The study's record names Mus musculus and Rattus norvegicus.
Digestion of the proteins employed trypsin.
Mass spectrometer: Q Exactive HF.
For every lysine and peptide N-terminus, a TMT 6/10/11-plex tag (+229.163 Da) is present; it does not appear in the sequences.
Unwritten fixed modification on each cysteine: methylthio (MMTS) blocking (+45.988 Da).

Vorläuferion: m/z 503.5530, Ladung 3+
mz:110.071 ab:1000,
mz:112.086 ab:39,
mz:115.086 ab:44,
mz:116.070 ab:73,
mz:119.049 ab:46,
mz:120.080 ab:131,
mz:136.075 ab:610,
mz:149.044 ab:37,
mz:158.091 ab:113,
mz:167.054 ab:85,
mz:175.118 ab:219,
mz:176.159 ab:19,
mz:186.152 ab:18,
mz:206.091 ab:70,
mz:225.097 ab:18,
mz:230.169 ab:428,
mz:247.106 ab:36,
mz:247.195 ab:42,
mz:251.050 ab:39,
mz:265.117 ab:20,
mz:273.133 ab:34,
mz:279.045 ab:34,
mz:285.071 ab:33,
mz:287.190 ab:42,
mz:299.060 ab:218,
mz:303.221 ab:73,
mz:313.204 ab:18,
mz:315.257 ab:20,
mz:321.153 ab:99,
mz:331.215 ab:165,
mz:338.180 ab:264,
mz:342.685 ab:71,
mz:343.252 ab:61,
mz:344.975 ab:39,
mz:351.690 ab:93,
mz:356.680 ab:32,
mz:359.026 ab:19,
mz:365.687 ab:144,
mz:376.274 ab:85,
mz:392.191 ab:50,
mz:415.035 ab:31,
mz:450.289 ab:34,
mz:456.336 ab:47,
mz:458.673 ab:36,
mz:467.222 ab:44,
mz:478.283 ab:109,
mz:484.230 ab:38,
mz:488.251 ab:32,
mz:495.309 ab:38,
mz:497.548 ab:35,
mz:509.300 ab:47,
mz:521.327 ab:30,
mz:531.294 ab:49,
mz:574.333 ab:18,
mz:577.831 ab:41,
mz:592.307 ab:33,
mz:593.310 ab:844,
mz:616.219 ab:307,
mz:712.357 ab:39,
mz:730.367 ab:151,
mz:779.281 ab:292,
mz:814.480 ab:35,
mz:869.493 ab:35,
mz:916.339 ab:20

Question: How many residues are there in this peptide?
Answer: It contains 9 residues.

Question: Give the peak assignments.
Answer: {"imm H": 110.071, "imm R-NH3": 112.086, "imm F": 120.080, "imm Y": 136.075, "y1-NH3": 158.091, "y1": 175.118, "tag ion": 230.169, "internal CE-CO": 251.050, "internal CE": 279.045, "a1": 303.221, "y2-NH3": 321.153, "b1": 331.215, "y2": 338.180, "b4-H2O 2+": 356.680, "b4 2+": 365.687, "a2": 450.289, "y6 2+": 458.673, "y3": 467.222, "b2": 478.283, "parent-H2O 3+": 497.548, "b3": 593.310, "y4": 616.219, "b4-H2O": 712.357, "b4": 730.367, "y5": 779.281, "y6": 916.339}

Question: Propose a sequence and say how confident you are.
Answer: TFDHYCEYR
How sure: secure, 99%

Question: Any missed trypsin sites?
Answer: None.

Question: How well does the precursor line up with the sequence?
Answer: Computed m/z 503.5548, giving -3.7 ppm error.